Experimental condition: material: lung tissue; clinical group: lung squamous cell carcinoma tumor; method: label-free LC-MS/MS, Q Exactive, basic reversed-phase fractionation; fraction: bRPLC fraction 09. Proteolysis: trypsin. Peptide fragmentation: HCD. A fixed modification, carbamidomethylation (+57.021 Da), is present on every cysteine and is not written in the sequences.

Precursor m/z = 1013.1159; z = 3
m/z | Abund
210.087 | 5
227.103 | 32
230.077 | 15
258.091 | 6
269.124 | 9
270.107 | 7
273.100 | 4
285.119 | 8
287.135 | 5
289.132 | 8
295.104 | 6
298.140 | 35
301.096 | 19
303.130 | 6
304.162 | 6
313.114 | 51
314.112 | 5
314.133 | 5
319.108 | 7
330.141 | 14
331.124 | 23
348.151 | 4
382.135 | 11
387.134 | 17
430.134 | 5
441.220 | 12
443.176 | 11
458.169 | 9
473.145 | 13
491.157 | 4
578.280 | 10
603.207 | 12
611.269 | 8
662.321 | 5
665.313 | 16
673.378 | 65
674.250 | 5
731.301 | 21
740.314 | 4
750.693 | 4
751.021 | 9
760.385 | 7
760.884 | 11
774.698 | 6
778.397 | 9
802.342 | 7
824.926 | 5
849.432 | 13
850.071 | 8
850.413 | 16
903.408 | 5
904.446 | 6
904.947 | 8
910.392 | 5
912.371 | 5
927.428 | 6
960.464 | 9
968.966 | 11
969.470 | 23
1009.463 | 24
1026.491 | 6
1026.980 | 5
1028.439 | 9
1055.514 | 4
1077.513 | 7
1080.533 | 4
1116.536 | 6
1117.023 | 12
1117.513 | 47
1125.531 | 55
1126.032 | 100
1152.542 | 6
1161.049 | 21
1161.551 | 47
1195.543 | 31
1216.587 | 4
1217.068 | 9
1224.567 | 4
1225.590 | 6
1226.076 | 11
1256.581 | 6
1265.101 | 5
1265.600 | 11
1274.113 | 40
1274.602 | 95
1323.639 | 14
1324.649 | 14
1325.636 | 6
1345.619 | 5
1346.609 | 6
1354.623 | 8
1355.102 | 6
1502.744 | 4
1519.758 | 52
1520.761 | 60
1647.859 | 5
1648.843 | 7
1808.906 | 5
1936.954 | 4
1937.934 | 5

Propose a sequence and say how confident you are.
[Carbamyl]-EGTCPEAPTDECKPVKWCALSHHER
Assignment confidence: 99%

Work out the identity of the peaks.
230.08: b2, 287.14: y2-NH3, 298.14: internal PEA, 301.10: internal GTC-H2O, 303.13: a3, 304.16: y2, 313.11: b3-H2O, 314.13: internal PTD, 319.11: internal GTC, 331.12: b3, 387.13: internal CPE, 441.22: y3, 443.18: internal PTDE, 458.17: internal CPEA, 473.15: b4-H2O, 491.16: b4, 578.28: y4, 603.21: internal PTDEC, 611.27: internal PEAPTD, 662.32: y10++, 665.31: y5, 731.30: internal PTDECK, 760.39: y12++, 760.88: y12++ isotope, 778.40: y6, 849.43: y7, 904.45: y14++, 904.95: y14++ isotope, 968.97: y15++, 969.47: y15++ isotope, 1009.46: y8, 1026.49: y16++, 1116.54: y18-H2O++, 1117.02: y18-NH3++, 1125.53: y18++, 1126.03: y18++ isotope, 1152.54: y19-NH3++, 1161.05: y19++, 1161.55: y19++ isotope, 1195.54: y9, 1217.07: y20-NH3++, 1265.10: y21-H2O++, 1265.60: y21-H2O++ isotope, 1323.64: y10, 1324.65: y10 isotope, 1502.74: y12-NH3, 1519.76: y12, 1520.76: y12 isotope, 1647.86: y13

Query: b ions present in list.
b2, b3 and b4.

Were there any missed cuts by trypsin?
The count is 1, after K16.